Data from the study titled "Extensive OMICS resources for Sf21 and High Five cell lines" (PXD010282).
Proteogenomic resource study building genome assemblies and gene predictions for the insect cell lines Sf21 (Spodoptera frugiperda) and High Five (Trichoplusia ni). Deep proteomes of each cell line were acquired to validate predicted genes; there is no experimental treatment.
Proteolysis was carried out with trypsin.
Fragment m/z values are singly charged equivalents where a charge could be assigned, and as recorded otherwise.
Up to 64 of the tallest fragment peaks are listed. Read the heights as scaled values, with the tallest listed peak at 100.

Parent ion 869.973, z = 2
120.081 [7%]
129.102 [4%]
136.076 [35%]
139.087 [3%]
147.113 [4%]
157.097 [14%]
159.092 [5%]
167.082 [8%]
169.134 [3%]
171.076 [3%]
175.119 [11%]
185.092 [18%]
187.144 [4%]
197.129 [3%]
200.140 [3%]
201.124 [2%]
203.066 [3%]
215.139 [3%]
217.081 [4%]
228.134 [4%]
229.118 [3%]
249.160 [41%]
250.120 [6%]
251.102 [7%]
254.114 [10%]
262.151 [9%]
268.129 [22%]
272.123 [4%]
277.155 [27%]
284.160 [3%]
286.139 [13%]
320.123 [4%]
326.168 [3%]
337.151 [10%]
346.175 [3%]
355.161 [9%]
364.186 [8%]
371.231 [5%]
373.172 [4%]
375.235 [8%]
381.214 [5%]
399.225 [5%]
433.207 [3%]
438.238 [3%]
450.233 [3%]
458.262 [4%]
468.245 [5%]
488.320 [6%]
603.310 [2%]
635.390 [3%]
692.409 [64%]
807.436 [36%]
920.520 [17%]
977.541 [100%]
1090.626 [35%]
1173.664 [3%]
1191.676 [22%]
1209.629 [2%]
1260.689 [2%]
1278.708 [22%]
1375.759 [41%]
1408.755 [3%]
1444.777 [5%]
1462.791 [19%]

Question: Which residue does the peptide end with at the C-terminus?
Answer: Arginine (R)

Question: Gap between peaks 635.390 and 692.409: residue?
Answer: Spacing 57.019 -> glycine (G), residue mass 57.021.

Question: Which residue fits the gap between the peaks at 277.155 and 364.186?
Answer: For a gap of 87.031, the match is serine (S), with residue mass 87.032.

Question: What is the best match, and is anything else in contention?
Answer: LYSPSTLGIDGFLLSR 99%

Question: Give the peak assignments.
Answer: 175.12 is y1+; 262.15 is y2+; 375.24 is y3+; 488.32 is y4+; 635.39 is y5+; 692.41 is y6+; 807.44 is y7+; 920.52 is y8+; 977.54 is y9+; 1090.63 is y10+; 1191.68 is y11+; 1278.71 is y12+; 1375.76 is y13+; 1462.79 is y14+; 277.16 is b2+; 364.19 is b3+; 1173.66 is y11-H2O+; 1260.69 is y12-H2O+; 1444.78 is y14-H2O+; 346.18 is b3-H2O+; 249.16 is a2+; 157.10 is SP-CO internal; 167.08 is SP-H2O internal; 185.09 is SP internal; 187.14 is TL-CO internal; 197.13 is TL-H2O internal; 201.12 is LS internal; 215.14 is TL internal; 229.12 is ID internal; 251.10 is YS internal; 254.11 is SPS-H2O internal; 268.13 is PST-H2O internal; 272.12 is SPS internal; 286.14 is PST internal; 320.12 is DGF internal; 373.17 is SPST internal; 399.23 is PSTL internal; 433.21 is IDGF internal; 120.08 is Imm-F; 136.08 is Imm-Y

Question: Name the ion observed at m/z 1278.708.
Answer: The ion y12+ gives the peak at m/z 1278.708; it corresponds to the last 12 residues (STLGIDGFLLSR), charge 1+.